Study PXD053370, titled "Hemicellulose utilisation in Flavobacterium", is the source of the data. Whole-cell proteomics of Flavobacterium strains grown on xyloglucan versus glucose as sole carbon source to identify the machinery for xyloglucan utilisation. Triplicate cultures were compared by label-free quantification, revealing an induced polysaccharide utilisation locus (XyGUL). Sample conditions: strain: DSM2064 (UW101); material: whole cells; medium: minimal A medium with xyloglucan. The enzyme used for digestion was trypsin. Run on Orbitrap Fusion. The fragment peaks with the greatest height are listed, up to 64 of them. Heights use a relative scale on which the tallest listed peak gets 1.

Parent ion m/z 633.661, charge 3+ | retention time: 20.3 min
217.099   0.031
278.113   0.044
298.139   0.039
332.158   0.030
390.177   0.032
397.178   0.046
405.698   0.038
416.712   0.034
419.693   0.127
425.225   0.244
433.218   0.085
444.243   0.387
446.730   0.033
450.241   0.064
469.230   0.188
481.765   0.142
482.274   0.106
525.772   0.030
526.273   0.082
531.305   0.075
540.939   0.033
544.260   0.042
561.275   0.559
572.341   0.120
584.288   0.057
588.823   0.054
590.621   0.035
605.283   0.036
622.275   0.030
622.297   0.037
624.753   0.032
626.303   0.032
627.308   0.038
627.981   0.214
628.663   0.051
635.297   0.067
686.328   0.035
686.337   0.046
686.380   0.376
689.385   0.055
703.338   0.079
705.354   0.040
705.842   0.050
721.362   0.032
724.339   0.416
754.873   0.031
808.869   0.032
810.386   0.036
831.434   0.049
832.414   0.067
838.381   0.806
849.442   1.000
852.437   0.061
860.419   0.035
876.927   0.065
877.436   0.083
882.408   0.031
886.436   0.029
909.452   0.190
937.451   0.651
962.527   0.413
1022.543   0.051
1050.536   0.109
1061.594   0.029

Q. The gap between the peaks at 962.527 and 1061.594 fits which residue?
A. They sit 99.067 apart, and that matches valine (V) (residue mass 99.068).

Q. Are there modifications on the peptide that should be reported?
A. No, none.

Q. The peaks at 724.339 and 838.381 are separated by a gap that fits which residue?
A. gap=114.042; residue=asparagine (N); residue mass=114.043

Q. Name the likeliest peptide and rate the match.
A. RFEQYNVIYNKPAEK
Estimated confidence: 99%

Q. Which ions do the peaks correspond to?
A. 444.243 y4; 572.341 y5; 686.380 y6; 849.442 y7; 425.225 y7^2; 962.527 y8; 481.765 y8^2; 1061.594 y9; 531.305 y9^2; 433.218 b3; 561.275 b4; 724.339 b5; 838.381 b6; 419.693 b6^2; 937.451 b7; 469.230 b7^2; 1050.536 b8; 525.772 b8^2; 876.927 b14^2; 831.434 y7-18; 832.414 y7-17; 416.712 y7-17^2; 810.386 a6; 909.452 a7; 1022.543 a8; 627.981 precursor-17^3; 278.113 internal YN; 298.139 internal PAE; 877.436 b14^2 isotope

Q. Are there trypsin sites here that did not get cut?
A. Uncut after R1; total 1.

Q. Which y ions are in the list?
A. y4, y5, y6, y7, y8 and y9.